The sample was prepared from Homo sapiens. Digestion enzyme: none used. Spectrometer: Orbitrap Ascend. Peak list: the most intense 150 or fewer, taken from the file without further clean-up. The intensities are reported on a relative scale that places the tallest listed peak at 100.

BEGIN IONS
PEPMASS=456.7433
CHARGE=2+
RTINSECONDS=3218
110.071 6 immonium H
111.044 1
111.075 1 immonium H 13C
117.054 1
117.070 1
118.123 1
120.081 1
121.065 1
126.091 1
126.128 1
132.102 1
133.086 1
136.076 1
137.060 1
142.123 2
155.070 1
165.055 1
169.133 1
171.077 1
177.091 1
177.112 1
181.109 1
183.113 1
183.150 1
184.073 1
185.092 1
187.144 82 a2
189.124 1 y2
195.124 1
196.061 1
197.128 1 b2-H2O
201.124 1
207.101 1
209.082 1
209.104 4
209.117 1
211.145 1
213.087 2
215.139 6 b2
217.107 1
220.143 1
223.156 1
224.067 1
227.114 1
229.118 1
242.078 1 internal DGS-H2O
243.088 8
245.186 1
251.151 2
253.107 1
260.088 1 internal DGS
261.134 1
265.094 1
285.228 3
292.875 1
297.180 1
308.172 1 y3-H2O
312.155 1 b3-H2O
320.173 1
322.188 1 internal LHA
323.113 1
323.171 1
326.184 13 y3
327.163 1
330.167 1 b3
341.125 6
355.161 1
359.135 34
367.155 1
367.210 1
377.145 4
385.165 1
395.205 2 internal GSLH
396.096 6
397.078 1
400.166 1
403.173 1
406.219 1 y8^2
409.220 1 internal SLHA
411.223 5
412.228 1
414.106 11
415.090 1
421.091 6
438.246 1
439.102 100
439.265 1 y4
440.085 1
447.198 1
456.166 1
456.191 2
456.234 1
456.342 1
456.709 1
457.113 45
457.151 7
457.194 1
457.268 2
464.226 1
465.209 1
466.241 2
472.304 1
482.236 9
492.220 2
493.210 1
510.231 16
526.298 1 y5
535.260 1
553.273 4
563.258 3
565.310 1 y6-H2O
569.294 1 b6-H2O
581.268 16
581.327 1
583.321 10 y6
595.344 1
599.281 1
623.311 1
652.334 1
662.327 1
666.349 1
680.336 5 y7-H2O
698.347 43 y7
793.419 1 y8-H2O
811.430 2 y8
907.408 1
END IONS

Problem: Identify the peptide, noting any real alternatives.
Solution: {"TLDGSLHAV": "99%"}

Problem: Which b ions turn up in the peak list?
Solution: b2 and b3.